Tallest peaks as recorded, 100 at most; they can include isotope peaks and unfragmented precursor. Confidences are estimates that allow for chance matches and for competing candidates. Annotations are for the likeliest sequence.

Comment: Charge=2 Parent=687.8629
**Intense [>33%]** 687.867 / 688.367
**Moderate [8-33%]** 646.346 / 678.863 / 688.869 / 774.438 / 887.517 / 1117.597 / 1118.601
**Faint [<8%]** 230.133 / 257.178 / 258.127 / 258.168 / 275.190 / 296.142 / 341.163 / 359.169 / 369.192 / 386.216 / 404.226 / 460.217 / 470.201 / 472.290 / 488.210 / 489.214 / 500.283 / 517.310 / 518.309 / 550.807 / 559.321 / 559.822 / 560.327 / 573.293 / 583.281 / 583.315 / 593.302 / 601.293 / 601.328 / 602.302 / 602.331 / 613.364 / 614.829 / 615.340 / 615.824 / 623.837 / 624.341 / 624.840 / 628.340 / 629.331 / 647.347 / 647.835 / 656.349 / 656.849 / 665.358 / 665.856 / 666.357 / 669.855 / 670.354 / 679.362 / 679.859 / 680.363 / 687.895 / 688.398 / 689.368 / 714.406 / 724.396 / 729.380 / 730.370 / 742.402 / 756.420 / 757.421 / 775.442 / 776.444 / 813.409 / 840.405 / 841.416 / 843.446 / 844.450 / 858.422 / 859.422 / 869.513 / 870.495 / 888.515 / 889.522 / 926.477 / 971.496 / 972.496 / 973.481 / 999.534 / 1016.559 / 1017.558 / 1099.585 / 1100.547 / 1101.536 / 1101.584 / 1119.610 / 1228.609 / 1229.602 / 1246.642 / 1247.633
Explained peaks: y9-NH3++ (550.807), a5 (573.293), b5-H2O (583.281), b5 (601.293), y10-H2O++ (614.829), y10++ (623.837), y10++ iso1 (624.341), y10++ iso2 (624.840), y5-H2O (628.340), y5 (646.346), y5 iso1 (647.347), p-H2O++ (678.863), p-H2O++ iso1 (679.362), p-H2O++ iso2 (679.859), p-H2O++ iso3 (680.363), b6 (729.380), y6-H2O (756.420), y6-NH3 (757.421), y6 (774.438), y6 iso1 (775.442), y6 iso2 (776.444), b7-H2O (840.405), b7 (858.422), b7 iso1 (859.422), y7-H2O (869.513), y7-NH3 (870.495), y7 (887.517), y7 iso1 (888.515), y7 iso2 (889.522), b8 (971.496), b8 iso1 (972.496), y8-NH3 (999.534), y8 (1016.559), y8 iso1 (1017.558), y9-H2O (1099.585), b9 (1100.547), y9 (1117.597), y9 iso1 (1118.601), y9 iso2 (1119.610), b10 (1228.609), b10 iso1 (1229.602), y10 (1246.642)
Potential peptides:
  [Carbamidomethyl]-AETELKELEQK - 70%
Measured neutral mass: 1373.711 Da

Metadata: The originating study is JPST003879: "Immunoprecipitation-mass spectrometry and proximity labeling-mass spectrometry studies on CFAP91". The sample under study is from Mus musculus. The sample: method: nanoLC-MS/MS, timsTOF Pro. Digest: trypsin.